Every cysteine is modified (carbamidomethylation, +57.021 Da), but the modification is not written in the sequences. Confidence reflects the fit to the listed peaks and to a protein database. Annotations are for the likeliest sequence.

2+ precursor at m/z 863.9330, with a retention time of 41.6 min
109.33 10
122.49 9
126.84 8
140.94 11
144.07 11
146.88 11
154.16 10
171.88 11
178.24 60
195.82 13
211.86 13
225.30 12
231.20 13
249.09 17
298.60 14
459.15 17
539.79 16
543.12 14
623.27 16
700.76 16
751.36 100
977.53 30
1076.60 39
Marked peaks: 751.36: y6; 977.53: y8 +II; 1076.60: y9 +V; 249.09: b2 +M(ox)T
Candidate sequences:
1) M(ox)TSDSIVIIPTYNEK (confidence 90%)
Modified residues: oxidation on M1; Molecular formula: C75H123N17O27S; Calculated mass: 1725.8495 Da; Explained intensity: 40%; Bond coverage: 4 of 14; Observed mass: 1725.851 Da; Residues whose order the peaks leave open: M1-T2, S3-I6, P10-K15

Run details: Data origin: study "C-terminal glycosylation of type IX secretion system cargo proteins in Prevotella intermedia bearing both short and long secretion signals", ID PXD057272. Sample origin: Prevotella intermedia ATCC 25611 = DSM 20706. Anaerobic culture 24 h; membrane, vesicle and culture fluid fractions; partial TFMS deglycosylation; SDS-PAGE into 12 gel segments, in-gel trypsin digestion; nanoLC-MS/MS on Orbitrap Fusion Lumos with FAIMS (-25/-45 V), HCD and targeted CID. Recorded for this sample: strain: ATCC 25611; medium: brain-heart infusion and tryptic soy broth with hemin, vitamin K and cysteine; time: 24 h growth. The sample was digested using trypsin. MS instrument: Orbitrap Fusion Lumos.